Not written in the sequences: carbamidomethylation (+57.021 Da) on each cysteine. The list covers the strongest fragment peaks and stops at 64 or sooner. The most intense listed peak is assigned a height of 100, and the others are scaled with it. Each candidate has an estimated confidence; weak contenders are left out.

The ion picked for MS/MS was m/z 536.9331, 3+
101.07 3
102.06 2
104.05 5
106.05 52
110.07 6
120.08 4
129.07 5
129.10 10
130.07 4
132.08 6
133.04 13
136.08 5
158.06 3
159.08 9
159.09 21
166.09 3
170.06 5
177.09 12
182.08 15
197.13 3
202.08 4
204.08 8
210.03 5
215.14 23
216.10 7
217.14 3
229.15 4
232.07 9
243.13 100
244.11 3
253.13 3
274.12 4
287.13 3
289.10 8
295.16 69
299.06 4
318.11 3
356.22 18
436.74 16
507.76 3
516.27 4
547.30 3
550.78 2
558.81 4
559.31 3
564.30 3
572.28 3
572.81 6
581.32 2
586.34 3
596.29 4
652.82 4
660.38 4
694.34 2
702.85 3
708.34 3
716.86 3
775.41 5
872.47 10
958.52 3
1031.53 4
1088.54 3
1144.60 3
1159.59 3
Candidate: WGTKIKDAMICAGAS (very strong)
PTMs: only the fixed ones; Mass error: -1.6 ppm; Bond coverage: 7 of 14; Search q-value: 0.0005; Protein match: Chymotrypsinogen A (P00766)
Peaks accounted for: 104.05 = imm M, 106.05 = y1, 133.04 = imm C(cam), 159.08 = y2-H2O, 159.09 = imm W, 177.09 = y2, 216.10 = y3-H2O, 244.11 = b2, 287.13 = y4-H2O, 289.10 = int(CAG), 318.11 = int(DAM), 507.76 = b9-NH3^2, 516.27 = b9^2, 564.30 = b10-NH3^2, 572.81 = b10^2, 586.34 = b5, 652.82 = b11^2, 702.85 = y14-H2O^2, 708.34 = b13-NH3^2, 716.86 = b13^2, 1031.53 = b9, 1144.60 = b10

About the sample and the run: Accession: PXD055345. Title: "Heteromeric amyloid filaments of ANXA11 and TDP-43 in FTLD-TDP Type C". The sample originates from Homo sapiens. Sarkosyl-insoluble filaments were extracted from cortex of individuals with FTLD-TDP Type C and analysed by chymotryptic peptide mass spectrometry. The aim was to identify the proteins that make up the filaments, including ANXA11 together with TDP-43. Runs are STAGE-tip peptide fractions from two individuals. The digest was prepared with chymotrypsin. Fragmentation by HCD; spectra measured on Q Exactive Plus.